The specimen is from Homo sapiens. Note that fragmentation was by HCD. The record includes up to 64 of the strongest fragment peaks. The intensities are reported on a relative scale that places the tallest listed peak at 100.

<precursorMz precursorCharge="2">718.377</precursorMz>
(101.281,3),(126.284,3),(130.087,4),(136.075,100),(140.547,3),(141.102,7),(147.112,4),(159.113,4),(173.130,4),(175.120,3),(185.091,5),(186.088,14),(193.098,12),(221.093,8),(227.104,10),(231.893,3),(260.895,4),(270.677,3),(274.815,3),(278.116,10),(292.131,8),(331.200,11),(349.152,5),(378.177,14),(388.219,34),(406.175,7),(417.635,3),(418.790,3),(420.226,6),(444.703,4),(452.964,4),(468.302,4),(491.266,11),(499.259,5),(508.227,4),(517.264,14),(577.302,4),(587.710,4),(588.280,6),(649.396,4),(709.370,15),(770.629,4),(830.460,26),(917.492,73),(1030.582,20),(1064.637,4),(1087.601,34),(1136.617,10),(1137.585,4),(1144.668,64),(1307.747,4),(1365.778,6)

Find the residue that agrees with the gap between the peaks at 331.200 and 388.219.
The gap is 57.019, which matches glycine (G), residue mass 57.021.

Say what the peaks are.
130.087: y1-17, 136.075: Y immonium, 147.112: y1, 185.091: internal-PS, 193.098: internal-GY-28, 221.093: internal-GY, 278.116: internal-GYG, 292.131: b3, 331.200: y3, 349.152: b4, 378.177: a5, 388.219: y4, 406.175: b5, 499.259: y5-18, 517.264: y5, 588.280: b7-18, 709.370: precursor-18^2+, 830.460: y8, 917.492: y9, 1030.582: y10, 1087.601: y11

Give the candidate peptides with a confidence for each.
1. AGYGGLSLSIEGPSK (confidence 0.99)

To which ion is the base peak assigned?
It is Y immonium at m/z 136.075: the immonium ion of tyrosine.